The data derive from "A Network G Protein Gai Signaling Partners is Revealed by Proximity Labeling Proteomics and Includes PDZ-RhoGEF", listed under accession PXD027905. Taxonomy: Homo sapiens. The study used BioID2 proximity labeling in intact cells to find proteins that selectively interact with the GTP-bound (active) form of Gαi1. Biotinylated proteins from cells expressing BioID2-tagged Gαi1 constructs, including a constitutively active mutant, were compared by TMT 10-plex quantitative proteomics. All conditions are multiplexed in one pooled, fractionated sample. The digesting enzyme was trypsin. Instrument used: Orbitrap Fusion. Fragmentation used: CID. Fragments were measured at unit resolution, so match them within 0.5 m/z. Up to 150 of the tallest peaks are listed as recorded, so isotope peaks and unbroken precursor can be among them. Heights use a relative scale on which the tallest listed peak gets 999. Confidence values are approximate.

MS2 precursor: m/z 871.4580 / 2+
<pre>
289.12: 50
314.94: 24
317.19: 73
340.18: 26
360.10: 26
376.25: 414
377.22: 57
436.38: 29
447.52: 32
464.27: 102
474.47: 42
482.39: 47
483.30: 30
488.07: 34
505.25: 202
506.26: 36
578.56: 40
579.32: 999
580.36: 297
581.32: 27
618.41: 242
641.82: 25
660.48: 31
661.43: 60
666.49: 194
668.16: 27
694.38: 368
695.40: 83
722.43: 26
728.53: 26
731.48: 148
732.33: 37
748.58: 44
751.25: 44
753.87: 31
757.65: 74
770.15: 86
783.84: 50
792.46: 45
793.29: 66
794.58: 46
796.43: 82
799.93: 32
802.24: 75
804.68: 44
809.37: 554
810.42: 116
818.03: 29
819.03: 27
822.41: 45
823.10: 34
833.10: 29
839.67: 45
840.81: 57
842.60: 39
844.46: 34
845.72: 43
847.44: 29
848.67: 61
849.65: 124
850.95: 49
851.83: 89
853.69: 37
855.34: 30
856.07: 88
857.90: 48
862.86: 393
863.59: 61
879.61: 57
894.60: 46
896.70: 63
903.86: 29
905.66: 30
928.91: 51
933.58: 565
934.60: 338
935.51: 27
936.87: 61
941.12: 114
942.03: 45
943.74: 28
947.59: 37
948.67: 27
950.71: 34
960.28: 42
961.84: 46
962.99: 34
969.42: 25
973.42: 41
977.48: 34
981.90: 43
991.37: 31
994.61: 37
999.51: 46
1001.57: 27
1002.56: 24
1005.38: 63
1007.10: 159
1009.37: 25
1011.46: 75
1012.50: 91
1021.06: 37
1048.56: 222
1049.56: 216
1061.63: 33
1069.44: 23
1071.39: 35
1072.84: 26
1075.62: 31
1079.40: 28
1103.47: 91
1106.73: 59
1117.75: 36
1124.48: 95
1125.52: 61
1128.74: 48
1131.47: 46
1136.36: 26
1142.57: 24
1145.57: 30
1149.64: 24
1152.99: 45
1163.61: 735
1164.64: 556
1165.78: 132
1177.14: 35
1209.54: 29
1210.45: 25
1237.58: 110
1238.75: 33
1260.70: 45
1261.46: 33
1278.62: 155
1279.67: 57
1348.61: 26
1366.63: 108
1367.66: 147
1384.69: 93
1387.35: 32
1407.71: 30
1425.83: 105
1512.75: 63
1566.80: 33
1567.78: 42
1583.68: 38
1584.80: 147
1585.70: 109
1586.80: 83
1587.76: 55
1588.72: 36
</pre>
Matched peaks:
289.12,a1
317.19,b1
376.25,y1
377.22,y1 isotope
464.27,b2
505.25,y2
506.26,y2 isotope
579.32,b3
580.36,b3 isotope
618.41,y3
694.38,b4
695.40,b4 isotope
731.48,y4
732.33,y4 isotope
809.37,b5
810.42,b5 isotope
862.86,precursor-H2O^2+
933.58,y6
934.60,y6 isotope
1011.46,b7
1048.56,y7
1124.48,b8
1125.52,b8 isotope
1145.57,y8-H2O
1163.61,y8
1164.64,y8 isotope
1237.58,b9
1238.75,b9 isotope
1260.70,y9-H2O
1278.62,y9
1279.67,y9 isotope
1348.61,b10-H2O
1366.63,b10
1407.71,y10-H2O
1425.83,y10
Candidates:
#1 [+229.1629]-SFN[+0.9840]DDAMLIEK[+229.1629] | firm
PTMs: a TMT 6/10/11-plex tag on the N-terminus, deamidation on N3 and a TMT 6/10/11-plex tag on K11 | Calculated monoisotopic mass: 1740.9010 Da | Matched intensity: 56% | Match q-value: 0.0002 | Protein match: Methylcrotonoyl-CoA carboxylase subunit alpha, mitochondrial (MCCC1, Q96RQ3) | Protein's organism: Homo sapiens